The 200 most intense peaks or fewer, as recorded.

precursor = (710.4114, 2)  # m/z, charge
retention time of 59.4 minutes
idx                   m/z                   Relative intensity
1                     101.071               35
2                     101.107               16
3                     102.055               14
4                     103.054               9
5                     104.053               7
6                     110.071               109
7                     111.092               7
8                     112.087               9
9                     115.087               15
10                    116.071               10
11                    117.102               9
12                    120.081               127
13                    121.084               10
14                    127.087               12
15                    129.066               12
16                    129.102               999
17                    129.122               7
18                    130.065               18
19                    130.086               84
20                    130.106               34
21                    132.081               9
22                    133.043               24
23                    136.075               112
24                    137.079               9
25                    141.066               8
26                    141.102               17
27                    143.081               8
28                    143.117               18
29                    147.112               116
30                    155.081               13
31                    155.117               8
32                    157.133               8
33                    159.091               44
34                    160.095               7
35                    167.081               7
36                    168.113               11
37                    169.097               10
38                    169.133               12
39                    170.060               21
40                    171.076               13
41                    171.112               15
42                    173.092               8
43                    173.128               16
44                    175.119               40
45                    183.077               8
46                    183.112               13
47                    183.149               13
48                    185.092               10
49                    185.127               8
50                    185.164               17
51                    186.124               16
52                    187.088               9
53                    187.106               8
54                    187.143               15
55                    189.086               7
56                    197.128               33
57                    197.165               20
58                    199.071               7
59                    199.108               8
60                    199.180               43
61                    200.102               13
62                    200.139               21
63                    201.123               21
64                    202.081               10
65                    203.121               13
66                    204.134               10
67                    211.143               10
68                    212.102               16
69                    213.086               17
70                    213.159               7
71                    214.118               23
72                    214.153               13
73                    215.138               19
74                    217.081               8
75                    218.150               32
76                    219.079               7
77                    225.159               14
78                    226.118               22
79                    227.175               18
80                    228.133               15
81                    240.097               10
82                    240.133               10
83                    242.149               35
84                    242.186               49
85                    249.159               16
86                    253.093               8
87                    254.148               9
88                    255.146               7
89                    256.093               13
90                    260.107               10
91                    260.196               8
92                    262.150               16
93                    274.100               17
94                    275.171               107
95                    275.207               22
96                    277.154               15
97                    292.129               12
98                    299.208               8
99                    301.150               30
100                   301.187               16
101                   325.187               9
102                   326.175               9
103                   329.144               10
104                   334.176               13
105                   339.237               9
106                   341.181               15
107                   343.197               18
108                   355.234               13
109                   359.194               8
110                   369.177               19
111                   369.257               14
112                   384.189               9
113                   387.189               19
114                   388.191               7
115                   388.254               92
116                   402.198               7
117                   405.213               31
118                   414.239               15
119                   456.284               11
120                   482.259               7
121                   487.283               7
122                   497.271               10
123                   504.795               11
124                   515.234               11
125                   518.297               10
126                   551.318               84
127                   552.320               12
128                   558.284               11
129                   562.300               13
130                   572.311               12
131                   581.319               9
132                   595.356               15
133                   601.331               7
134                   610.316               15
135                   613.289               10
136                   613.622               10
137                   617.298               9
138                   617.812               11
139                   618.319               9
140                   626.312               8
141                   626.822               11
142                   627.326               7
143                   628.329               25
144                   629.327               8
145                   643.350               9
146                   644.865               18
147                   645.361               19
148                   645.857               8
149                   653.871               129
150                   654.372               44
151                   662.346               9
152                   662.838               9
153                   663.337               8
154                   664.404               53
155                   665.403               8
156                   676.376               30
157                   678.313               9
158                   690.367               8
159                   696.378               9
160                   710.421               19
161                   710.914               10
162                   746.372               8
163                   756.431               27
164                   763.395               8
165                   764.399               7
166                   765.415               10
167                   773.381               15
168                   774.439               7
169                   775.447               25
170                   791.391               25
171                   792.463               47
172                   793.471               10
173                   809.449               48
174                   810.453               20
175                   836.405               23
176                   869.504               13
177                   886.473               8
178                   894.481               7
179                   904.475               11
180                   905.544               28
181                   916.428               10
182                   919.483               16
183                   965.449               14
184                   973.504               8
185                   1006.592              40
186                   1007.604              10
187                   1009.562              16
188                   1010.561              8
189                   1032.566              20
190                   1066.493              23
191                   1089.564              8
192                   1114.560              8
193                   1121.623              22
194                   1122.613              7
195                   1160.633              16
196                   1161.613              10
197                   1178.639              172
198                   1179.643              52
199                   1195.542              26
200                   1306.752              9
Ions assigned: 147.112 y1, 218.150 y2, 275.171 y3, 388.254 y4, 551.318 y5, 664.404 y6, 792.463 y7, 905.544 y8, 1006.592 y9, 1121.623 y10, 1178.639 y11, 653.871 y12^2+, 242.186 b2, 299.208 b3, 869.504 b8, 1032.566 b9, 129.102 y1-H2O, 130.086 y1-NH3, 200.139 y2-H2O, 201.123 y2-NH3, 1160.633 y11-H2O, 1161.613 y11-NH3, 644.865 y12-H2O^2+, 645.361 y12-NH3^2+, 225.159 b2-NH3, 497.271 b5-H2O, 242.149 internal-LGA, 256.093 internal-GDT-H2O, 274.100 internal-GDT, 301.150 internal-KGD, 325.187 internal-TIQ-H2O, 334.176 internal-YLG, 343.197 internal-TIQ, 355.234 internal-IQL, 387.189 internal-GDTI, 402.198 internal-KGDT, 405.213 internal-QLY, 456.284 internal-TIQL, 518.297 internal-IQLY, 101.071 imm. Q, 101.107 imm. K, 136.075 imm. Y, 137.079 imm. Y M+1, 388.191 internal-GDTI M+1, 552.320 y5 M+1, 645.857 y12-NH3^2+ M+1, 654.372 y12^2+ M+1, 665.403 y6 M+1, 793.471 y7 M+1, 1007.604 y9 M+1, 1179.643 y11 M+1
Candidates, best first:
- IKGDTIQLYLGAK | confident, 99%
Elemental formula: C65H110N16O19
Calculated monoisotopic mass: 1418.8133 Da
Precursor error: -3.6 ppm
Share of listed intensity explained: 56%
Bond coverage: 12 of 12
Protein match: BPI fold-containing family B member 1 (BPIFB1, Q8TDL5)
Protein positions: 239-251
Species: Homo sapiens
Stretches of unproven order: none

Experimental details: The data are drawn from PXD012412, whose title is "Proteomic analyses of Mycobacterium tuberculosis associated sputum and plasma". Organisms in this study: Mycobacterium tuberculosis and Homo sapiens. Recorded for this sample: extract: FASP tryptic digest. Protease for the digest: trypsin. The spectra come from Q Exactive, and fragmentation was by HCD.